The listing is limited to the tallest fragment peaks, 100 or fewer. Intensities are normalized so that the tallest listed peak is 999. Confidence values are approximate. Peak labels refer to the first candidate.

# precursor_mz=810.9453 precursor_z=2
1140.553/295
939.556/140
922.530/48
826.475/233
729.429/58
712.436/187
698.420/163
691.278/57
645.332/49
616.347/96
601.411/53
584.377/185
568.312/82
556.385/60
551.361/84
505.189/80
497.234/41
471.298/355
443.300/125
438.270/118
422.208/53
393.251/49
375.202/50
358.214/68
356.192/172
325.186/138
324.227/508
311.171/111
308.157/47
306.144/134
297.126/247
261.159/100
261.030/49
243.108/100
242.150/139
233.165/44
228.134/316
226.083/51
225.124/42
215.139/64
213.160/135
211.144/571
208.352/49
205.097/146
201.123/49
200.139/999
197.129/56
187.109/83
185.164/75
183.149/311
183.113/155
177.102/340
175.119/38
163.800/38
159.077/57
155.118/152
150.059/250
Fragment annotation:
* 150.06 = y1+ +M
* 297.13 = y2+ +F
* 228.13 = b2+ +NI
* 325.19 = b3+ +P
* 438.27 = b4+ +L
* 551.36 = b5+ +L
* 698.42 = b6+ +F
* 939.56 = b8+ +LQ
* 308.16 = b3-NH3+
* 922.53 = b8-NH3+
* 200.14 = a2+
* 306.14 = int(TGF)
* 324.23 = int(IPL)
* 356.19 = int(LQN)
* 471.30 = int(PLLF)
* 584.38 = int(PLLFL)
* 712.44 = int(PLLFLQ)
Proposed peptide: NIPLLFLQNITGFM (prob. 99%)
PTMs: none | Elemental formula: C77H121N17O19S | Calculated mass: 1619.8745 Da | Precursor mass error: +0.9 ppm | Cleavages seen: 8 of 13 | Protein match: Methylcrotonoyl-CoA carboxylase beta chain, mitochondrial (MCCC2, Q9HCC0) | Protein positions: 395-408 | Order taken from the database: N1-I2, L7-Q8, N9-G12

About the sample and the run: The sample was obtained from Homo sapiens. Sample details: material: cells; extract: streptavidin pull-down of biotinylated proteins. Peptides were produced with trypsin as the protease. The spectra were recorded on Q Exactive HF. Charge deconvolution was applied to those fragments whose charge was readable.